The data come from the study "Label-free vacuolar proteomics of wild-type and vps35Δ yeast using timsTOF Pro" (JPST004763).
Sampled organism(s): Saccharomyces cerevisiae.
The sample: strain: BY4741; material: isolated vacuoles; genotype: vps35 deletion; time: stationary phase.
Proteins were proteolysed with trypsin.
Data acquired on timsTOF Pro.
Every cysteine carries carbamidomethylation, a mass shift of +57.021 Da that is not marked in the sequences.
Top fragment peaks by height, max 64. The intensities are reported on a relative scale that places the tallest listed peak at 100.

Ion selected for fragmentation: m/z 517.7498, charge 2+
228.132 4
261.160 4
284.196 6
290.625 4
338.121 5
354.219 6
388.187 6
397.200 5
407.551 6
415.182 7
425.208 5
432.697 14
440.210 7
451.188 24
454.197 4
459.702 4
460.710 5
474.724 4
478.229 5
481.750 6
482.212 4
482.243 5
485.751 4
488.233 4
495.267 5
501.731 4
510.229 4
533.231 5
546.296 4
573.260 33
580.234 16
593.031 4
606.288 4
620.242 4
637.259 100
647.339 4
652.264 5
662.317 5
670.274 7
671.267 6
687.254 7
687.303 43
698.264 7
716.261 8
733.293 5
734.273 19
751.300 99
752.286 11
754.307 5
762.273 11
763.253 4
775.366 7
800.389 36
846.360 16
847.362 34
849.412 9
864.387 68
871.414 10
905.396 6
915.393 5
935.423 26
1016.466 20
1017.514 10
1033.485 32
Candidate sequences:
1. VALNGEEM(+15.99)R [firm]
Mods: oxidation on M8; Formula: C41H71N13O16S; Calculated mass: 1033.4862 Da; Precursor error: -1.2 ppm; Intensity explained: 63%; Backbone bonds with an ion: 6 of 8; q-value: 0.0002; From protein: Phospholipid-transporting ATPase DNF2 (DNF2, Q12675); Species: Saccharomyces cerevisiae; Measured neutral mass: 1033.485 Da; Order taken from the database: E7-R9
Fragment annotation: 637.259 -> y5, 751.300 -> y6, 864.387 -> y7, 687.303 -> y6-CH4SO, 800.389 -> y7-CH4SO, 847.362 -> y7-NH3, 573.260 -> y5-CH4SO, 935.423 -> y8, 451.188 -> y3, 734.273 -> y6-NH3, 580.234 -> y4, 432.697 -> y7(2+), 284.196 -> b3, 733.293 -> y6-H2O, 459.702 -> y8-NH3(2+), 485.751 -> parent-CH4SO(2+), 620.242 -> y5-NH3, 290.625 -> y4(2+), 228.132 -> int LN